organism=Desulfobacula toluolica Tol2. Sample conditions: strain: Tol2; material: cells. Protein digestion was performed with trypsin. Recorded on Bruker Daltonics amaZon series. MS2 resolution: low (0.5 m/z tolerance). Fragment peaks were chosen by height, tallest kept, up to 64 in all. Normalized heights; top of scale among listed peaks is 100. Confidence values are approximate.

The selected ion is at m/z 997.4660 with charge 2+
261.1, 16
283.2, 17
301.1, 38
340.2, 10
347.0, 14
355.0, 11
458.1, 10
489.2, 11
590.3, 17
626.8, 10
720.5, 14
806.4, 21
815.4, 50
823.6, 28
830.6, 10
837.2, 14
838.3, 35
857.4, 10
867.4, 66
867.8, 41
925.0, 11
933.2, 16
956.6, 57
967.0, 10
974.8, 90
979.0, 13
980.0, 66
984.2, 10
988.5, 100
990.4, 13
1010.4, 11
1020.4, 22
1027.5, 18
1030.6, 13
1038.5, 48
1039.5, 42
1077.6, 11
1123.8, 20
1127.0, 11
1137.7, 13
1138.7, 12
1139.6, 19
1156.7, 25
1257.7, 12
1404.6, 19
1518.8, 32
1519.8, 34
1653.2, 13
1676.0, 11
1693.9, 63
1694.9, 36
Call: FLSQPFHVAETFTGMPGK
Probability correct: 99%
Other possibilities: -
Chemical formula: C93H136N22O25S; Theoretical neutral mass: 1992.9768 Da; Error: -29.7 ppm; Explained intensity: 57%; Cleavages seen: 11 of 17; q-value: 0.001; Protein's organism: Desulfobacula toluolica; Order taken from the database: F1-L2, S3-Q4, P5-F6, G14-M15, P16-K18
What each peak is:
m/z 988.5: parent-H2O++
m/z 867.4: y16++
m/z 1693.9: b15
m/z 956.6: b8
m/z 1038.5: y10
m/z 301.1: y3
m/z 1694.9: b15 iso1
m/z 838.3: y8
m/z 1519.8: y14 iso1
m/z 1518.8: y14
m/z 1156.7: b10
m/z 1020.4: y10-H2O
m/z 1139.6: b10-NH3
m/z 1404.6: b12
m/z 1027.5: b9
m/z 590.3: y6
m/z 283.2: y3-H2O
m/z 261.1: b2
m/z 720.5: b6
m/z 1137.7: y11
m/z 1257.7: b11
m/z 1010.4: b9-NH3
m/z 489.2: y5
m/z 857.4: b7
m/z 458.1: b4-H2O